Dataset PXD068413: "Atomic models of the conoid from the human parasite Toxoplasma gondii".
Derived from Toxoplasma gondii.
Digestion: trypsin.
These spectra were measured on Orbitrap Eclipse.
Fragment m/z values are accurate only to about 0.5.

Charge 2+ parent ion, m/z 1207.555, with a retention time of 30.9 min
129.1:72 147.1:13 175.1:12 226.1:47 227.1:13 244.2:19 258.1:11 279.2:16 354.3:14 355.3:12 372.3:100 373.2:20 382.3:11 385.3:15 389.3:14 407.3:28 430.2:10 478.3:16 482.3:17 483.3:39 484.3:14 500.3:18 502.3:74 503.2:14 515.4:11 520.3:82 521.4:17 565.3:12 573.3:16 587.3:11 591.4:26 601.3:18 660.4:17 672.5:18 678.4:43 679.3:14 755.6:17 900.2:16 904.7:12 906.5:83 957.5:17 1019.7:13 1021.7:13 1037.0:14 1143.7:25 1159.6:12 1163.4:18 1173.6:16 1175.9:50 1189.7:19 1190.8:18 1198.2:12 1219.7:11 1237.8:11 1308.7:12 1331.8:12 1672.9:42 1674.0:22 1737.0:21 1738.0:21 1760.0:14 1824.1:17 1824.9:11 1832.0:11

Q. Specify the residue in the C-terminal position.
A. K, lysine.

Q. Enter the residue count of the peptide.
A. A total of 22 residues.

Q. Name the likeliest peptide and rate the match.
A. YDKLASPEDSASETTM(+15.99)ATQPQK - 99%

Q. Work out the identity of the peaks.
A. 147.1 [y1 +K], 372.3 [y3 +PQ], 500.3 [y4 +Q], 601.3 [y5 +T], 672.5 [y6 +A], 1021.7 [y9 +TTM(+15.99)], 1237.8 [y11 +SE], 1308.7 [y12 +A], 1737.0 [y16], 279.2 [b2 +YD], 407.3 [b3 +K], 520.3 [b4 +L], 591.4 [b5 +A], 678.4 [b6 +S], 129.1 [y1-H2O], 354.3 [y3-H2O], 482.3 [y4-H2O], 483.3 [y4-NH3], 1219.7 [y11-H2O], 389.3 [b3-H2O], 502.3 [b4-H2O], 573.3 [b5-H2O], 660.4 [b6-H2O], 1159.6 [b11-H2O], 373.2 [y3+i], 484.3 [y4-NH3+i], 521.4 [b4+i], 679.3 [b6+i], 1738.0 [y16+i]

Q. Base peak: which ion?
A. m/z 372.3 is y3: the last 3 residues (PQK), charge 1+.